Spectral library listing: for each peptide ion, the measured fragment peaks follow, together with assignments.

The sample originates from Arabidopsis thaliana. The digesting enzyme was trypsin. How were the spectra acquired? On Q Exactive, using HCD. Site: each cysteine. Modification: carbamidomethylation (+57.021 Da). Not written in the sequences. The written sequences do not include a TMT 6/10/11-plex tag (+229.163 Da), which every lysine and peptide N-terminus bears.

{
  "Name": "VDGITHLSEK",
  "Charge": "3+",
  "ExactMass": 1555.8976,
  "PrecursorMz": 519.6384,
  "data": [[110.071,1000,"imm H"],[120.080,89],[136.075,57],[158.091,30],[175.118,111],[223.154,59,"internal HL-CO"],[226.706,28],[230.169,221,"tag ion"],[239.113,29,"internal TH"],[248.180,223],[251.149,43,"internal HL"],[329.241,40,"b1"],[374.221,23],[376.275,133,"y1"],[393.285,43],[400.274,43],[412.744,39,"y5-H2O^2"],[417.736,26,"b6-H2O^2"],[426.740,48,"b6^2"],[444.263,67,"b2"],[448.286,22],[494.272,27],[501.285,109,"b3"],[505.316,59,"y2"],[521.291,21],[586.375,77,"a4"],[592.348,346,"y3"],[614.369,159,"b4"],[627.369,27],[628.375,40],[629.369,35],[650.331,33],[657.414,40],[671.393,78],[687.420,43,"y4-H2O"],[697.405,135,"b5-H2O"],[705.432,187,"y4"],[714.384,30],[715.415,281,"b5"],[751.379,30]]
}
How sure: almost certain

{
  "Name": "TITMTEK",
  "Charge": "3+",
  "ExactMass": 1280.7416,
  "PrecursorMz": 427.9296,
  "data": [[110.073,356],[120.083,81],[136.078,61],[157.100,40],[159.095,48],[165.624,46],[173.153,41],[175.123,56],[185.095,40],[203.106,86],[208.661,85],[226.711,90],[230.175,534,"tag ion"],[244.163,81,"y2-H2O^2"],[248.185,171],[287.196,45],[303.228,77,"a1"],[331.224,436,"b1"],[376.283,1000,"y1"],[416.317,130,"a2"],[426.301,67,"b2-H2O"],[444.311,594,"b2"],[463.317,88],[486.273,119],[487.317,177,"y2-H2O"],[501.330,143],[502.326,42],[505.328,569,"y2"],[517.364,104,"a3"],[527.350,391,"b3-H2O"],[544.354,47],[545.361,838,"b3"],[588.367,52,"y3-H2O"],[606.376,527,"y3"],[616.359,65],[648.405,68,"a4"],[658.395,54,"b4-H2O"],[676.403,152,"b4"],[719.411,77,"y4-H2O"],[737.425,44,"y4"]]
}
How sure: highly likely
Not ruled out: TLTMTEK	less likely

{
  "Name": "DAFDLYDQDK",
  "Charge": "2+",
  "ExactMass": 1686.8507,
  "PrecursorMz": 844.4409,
  "data": [[110.073,151],[120.083,109,"imm F"],[136.078,94,"imm Y"],[153.011,49],[175.122,184],[226.710,533],[226.741,143],[229.169,59],[230.174,1000,"tag ion"],[248.185,648],[273.216,74],[309.054,47],[315.263,55],[345.204,161,"b1"],[376.282,371,"y1"],[416.244,184,"b2"],[491.308,57,"y2"],[492.324,65],[501.331,62],[529.327,58],[619.372,141,"y3"],[678.339,366,"b4"],[679.352,141,"b4 iso1"],[697.422,77],[734.399,115,"y4"],[791.432,90,"b5"],[822.485,155],[897.467,73,"y5"],[954.503,105,"b6"],[1069.524,87,"b7"],[1181.118,78],[1198.569,63],[1225.362,60],[1312.609,95,"b9"],[1530.768,91],[1531.795,73],[1533.814,100]]
}
How sure: almost certain

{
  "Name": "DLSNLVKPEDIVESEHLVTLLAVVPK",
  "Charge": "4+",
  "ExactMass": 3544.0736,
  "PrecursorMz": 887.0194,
  "data": [[110.071,624,"imm H"],[120.081,60],[226.720,786],[226.746,66],[230.170,144,"tag ion"],[376.275,132,"y1"],[473.326,1000,"y2"],[537.506,51],[572.396,183,"y3"],[573.409,69,"y3 iso1"],[614.883,352,"b7^2"],[671.457,116,"y4"],[742.499,241,"y5"],[746.083,83],[746.739,98],[749.758,54],[755.406,357,"b16^3"],[784.111,64],[785.447,178,"b10^2"],[793.099,245,"b17^3"],[826.136,138,"b18^3"],[841.995,125,"b11^2"],[845.478,86],[853.811,345],[854.135,454],[855.554,58],[860.147,101],[891.517,173,"b12^2"],[891.832,77],[897.842,76],[956.044,178,"b13^2"],[990.554,118,"b14-H2O^2"],[999.583,63],[1050.583,58],[1055.584,144,"b15-NH3^2"],[1056.099,73,"b15-NH3^2 iso1"],[1064.082,402,"b15^2"],[2794.196,56],[2954.474,67],[3152.486,60]]
}
How sure: almost certain